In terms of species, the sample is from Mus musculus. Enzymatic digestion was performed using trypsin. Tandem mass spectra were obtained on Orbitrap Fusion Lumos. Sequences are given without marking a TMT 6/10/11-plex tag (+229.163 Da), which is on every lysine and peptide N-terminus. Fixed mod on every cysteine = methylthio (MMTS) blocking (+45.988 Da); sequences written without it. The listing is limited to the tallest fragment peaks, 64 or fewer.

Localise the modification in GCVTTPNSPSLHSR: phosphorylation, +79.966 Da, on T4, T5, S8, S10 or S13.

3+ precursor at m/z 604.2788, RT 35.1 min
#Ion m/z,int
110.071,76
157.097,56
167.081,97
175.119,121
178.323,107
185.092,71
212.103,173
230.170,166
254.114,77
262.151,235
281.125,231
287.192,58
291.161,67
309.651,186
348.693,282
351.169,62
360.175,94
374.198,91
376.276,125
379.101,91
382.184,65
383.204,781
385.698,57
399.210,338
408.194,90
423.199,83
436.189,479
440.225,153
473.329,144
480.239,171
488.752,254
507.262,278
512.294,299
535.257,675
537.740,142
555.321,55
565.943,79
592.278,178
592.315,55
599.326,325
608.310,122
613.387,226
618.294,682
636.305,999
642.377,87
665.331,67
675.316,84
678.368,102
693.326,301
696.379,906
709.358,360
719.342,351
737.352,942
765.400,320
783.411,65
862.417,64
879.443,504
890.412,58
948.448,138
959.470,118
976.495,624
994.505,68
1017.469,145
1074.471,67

S8 is the modified position, so the peptide reads GCVTTPNS[Phospho]PSLHSR. Checked against y6^2 at 348.693, y5 at 599.326 and y6 at 696.379: S8 fits, no fit for S10. S8 accounts for y9^2 at 537.740, b5 at 737.352 and b7 at 948.448, which T5 cannot do. Compatible with y9^2 at 537.740, b4 at 636.305 and b5 at 737.352: S8. Not compatible: T4.

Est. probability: 99%
Annotation: 110.071 (Imm-H); 157.097 (internal PS-28); 167.081 (internal PS-18); 175.119 (y1); 185.092 (internal PS); 212.103 (internal PN); 230.170 (whole tag); 262.151 (y2); 287.192 (b1); 291.161 (y5-18^2); 348.693 (y6^2); 379.101 (internal PNS[Phospho]); 382.184 (y3-17); 383.204 (y7-98^2); 399.210 (y3); 408.194 (a2); 436.189 (b2); 440.225 (y8-98^2); 488.752 (y9-98^2); 507.262 (a3); 512.294 (y4); 535.257 (b3); 537.740 (y9^2); 599.326 (y5); 608.310 (a4); 618.294 (b4-18); 636.305 (b4); 678.368 (y6-18); 696.379 (y6); 709.358 (a5); 719.342 (b5-18); 737.352 (b5); 765.400 (y7-98); 879.443 (y8-98); 948.448 (b7); 976.495 (y9-98); 1017.469 (b8-98); 1074.471 (y9)